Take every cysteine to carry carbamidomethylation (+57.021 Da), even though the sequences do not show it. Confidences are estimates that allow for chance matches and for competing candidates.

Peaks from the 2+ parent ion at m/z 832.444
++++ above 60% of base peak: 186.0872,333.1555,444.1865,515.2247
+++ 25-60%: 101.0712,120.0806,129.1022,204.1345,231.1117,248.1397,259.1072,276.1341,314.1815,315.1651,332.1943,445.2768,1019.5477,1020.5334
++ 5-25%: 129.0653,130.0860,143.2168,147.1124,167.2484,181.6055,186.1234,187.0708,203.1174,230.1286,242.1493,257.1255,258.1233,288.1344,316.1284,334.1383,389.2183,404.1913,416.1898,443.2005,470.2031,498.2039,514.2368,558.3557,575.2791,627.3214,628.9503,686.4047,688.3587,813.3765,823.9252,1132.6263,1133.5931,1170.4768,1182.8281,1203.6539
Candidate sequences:
  QFGQAIGEFQLIQGK (confidence 0.99)
PTMs: none; Formula: C76H118N20O22; Matched intensity: 82%; Order not fixed by the main ion series: Q1-F2, G7-Q10
Peak annotations:
101.0712: a1
120.0806: imm(F)
129.1022: y1-H2O
130.0860: y1-NH3
147.1124: y1
186.0872: GQ internal
186.1234: y2-H2O
187.0708: GE internal
204.1345: y2
242.1493: QL internal
248.1397: a2
257.1255: GQA internal
258.1233: b2-H2O
259.1072: b2-NH3
276.1341: b2
314.1815: y3-H2O
315.1651: y3-NH3
316.1284: b3-NH3
332.1943: y3
333.1555: b3
334.1383: GEF internal
389.2183: FQL internal
404.1913: FGQA internal
443.2005: b4-H2O
444.1865: b4-NH3
445.2768: y4
514.2368: b5-H2O
515.2247: b5-NH3
558.3557: y5
627.3214: b6-H2O
813.3765: b8-H2O
823.9252: prec-NH3++
1019.5477: y9
1132.6263: y10
1203.6539: y11

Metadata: The digesting enzyme was trypsin. Acquired on Q Exactive. Charge deconvolution was applied to those fragments whose charge was readable.